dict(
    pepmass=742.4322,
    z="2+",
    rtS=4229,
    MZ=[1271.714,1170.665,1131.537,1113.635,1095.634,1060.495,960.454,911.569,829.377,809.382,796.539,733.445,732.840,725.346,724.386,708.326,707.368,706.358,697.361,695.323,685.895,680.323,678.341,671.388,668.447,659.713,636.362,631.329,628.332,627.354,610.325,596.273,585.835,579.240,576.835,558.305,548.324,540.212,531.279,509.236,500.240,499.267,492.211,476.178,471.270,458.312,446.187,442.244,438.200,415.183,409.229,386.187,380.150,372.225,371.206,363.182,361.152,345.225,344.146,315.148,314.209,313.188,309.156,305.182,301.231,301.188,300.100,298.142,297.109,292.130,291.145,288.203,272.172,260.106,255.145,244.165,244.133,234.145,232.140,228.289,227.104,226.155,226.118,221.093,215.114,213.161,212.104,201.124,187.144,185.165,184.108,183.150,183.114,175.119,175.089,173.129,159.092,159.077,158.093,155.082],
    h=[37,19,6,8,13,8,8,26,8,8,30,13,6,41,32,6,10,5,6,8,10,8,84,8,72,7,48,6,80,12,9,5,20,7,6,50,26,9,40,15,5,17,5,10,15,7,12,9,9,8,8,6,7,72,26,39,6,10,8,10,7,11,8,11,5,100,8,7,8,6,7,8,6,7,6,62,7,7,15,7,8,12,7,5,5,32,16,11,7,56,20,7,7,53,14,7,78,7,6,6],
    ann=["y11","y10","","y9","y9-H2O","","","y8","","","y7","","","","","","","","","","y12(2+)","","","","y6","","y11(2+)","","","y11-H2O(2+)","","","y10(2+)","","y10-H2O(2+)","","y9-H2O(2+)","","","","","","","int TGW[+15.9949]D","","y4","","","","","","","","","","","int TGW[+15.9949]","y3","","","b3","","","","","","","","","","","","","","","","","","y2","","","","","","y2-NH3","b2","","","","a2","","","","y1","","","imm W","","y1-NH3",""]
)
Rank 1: LVTGW[+15.9949]DKPIIIGR (confidence 90%)
Mods: oxidation on W5; Precursor error: -4.0 ppm; Intensity explained: 34%; Bond coverage: 11 of 12; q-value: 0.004; Order not shown by the fragments: P8-I9

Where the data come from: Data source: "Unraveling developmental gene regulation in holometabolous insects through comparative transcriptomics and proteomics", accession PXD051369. The material is from Bombyx mori. Conditions of this sample: material: whole animal; time: pupa, day 3 post-pupation; stage: pupa. Protease for the digest: trypsin. MS/MS on Orbitrap Exploris 480, fragmentation by HCD.